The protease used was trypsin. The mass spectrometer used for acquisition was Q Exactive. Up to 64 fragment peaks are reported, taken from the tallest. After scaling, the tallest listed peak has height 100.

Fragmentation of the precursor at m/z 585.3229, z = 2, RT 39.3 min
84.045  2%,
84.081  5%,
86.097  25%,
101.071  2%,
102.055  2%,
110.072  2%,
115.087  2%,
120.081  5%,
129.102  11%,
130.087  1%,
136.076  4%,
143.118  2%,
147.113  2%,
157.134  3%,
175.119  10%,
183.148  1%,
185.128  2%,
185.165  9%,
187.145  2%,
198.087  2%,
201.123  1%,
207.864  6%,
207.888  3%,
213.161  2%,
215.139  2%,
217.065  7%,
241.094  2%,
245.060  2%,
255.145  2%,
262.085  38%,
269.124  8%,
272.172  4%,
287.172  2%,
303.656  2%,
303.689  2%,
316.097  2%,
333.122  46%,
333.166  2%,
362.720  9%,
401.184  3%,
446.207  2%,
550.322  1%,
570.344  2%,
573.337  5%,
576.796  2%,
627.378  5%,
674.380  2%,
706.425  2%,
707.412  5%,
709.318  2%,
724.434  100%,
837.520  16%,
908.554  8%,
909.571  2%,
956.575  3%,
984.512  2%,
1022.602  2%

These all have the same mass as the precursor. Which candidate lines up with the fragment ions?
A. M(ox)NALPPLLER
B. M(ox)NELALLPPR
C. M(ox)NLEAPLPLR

A, that is, M(ox)NALPPLLER. The matched b and y ions number 10 for A, 5 for B and 4 for C.

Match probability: 99%
Marked peaks:
y1	175.119
y5	627.378
y6	724.434
y6^2	362.720
y7	837.520
y8	908.554
y9	1022.602
b2	262.085
b3	333.122
b4	446.207
y6-18	706.425
y6-17	707.412
b2-64	198.087
b2-17	245.060
b3-64	269.124
b3-17	316.097
int AL-28	157.134
int AL	185.128
int PPLLE	550.322
imm E-18	84.045
imm L/I	86.097
imm E	102.055